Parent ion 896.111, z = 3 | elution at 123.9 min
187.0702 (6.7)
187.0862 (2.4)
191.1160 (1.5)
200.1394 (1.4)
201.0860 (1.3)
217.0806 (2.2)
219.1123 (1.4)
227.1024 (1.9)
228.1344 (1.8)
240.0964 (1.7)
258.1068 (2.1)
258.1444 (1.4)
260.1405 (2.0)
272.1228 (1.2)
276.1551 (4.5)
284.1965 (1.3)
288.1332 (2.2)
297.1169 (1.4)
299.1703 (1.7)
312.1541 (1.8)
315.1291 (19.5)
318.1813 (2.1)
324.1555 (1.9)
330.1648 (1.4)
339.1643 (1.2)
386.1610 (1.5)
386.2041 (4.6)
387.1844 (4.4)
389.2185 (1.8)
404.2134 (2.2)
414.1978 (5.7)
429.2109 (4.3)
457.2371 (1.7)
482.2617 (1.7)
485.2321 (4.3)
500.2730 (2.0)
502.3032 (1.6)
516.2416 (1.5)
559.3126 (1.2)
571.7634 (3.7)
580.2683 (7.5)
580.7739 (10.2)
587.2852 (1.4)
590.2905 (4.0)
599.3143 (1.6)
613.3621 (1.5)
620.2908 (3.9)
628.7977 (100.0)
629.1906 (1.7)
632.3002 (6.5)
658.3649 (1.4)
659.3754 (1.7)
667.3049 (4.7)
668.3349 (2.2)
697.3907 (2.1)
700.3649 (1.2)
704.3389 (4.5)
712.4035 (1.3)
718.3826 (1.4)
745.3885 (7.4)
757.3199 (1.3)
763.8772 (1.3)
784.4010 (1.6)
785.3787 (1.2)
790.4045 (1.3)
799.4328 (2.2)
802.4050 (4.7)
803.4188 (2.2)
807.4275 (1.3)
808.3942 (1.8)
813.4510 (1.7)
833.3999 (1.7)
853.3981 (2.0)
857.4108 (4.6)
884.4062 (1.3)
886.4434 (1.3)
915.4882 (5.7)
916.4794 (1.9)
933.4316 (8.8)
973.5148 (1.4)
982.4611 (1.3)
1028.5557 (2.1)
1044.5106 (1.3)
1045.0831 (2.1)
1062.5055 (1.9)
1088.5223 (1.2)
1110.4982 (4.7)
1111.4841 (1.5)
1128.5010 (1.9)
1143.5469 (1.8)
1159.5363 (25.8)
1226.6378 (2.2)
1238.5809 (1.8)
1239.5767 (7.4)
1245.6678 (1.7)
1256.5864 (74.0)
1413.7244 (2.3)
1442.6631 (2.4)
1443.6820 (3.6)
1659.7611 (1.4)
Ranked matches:
- GEQVAFLGLLDTWPPETQNWQEK (prob. 99%)
Theoretical neutral mass: 2685.3075 Da; Bond coverage: 16 of 22; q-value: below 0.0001; Protein: Enterobactin synthase component F (entF, Q8XBV9); Protein positions: 1155-1177; Species: Escherichia coli
Peak identities:
mz,ion
187.0702,b2
191.1160,int AF-CO
200.1394,int QV-CO
217.0806,int DT
219.1123,int AF
227.1024,int PE
228.1344,int QV
240.0964,int EQ-H2O
258.1068,int EQ
258.1444,y2-H2O
260.1405,int TW-CO
276.1551,y2
284.1965,int LGL
288.1332,int TW
297.1169,b3-H2O
299.1703,int QVA
312.1541,int LDT-H2O
315.1291,b3
318.1813,int VAF
324.1555,int PPE
330.1648,int LDT
386.2041,y3-H2O
387.1844,y3-NH3
389.2185,int AFLG
404.2134,y3
414.1978,b4
457.2371,a5
485.2321,b5
516.2416,int LDTW
571.7634,y9-NH3^2
580.2683,y9^2
580.7739,y9^2 13C
590.2905,y4
620.2908,y10-NH3^2
628.7977,y10^2
632.3002,b6
667.3049,int PPETQN
704.3389,y5
745.3885,b7
784.4010,b8-H2O
785.3787,b8-NH3
802.4050,b8
915.4882,b9
933.4316,y7
1159.5363,y9
1226.6378,b12-H2O
1238.5809,y10-H2O
1239.5767,y10-NH3
1256.5864,y10
1442.6631,y11

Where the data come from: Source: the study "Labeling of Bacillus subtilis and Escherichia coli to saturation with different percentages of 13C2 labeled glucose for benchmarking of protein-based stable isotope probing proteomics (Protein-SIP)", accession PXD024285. The study covers Escherichia coli and Bacillus subtilis subsp. subtilis 6051-HGW. Experimental condition: strain: K12; material: cells; medium: M9 minimal medium with glucose; treatment: glucose-2-13C labeling; dose: 0% 13C2 glucose (natural abundance). Proteins were proteolysed with trypsin. The instrument in this experiment was Q Exactive Plus; ions were fragmented by HCD.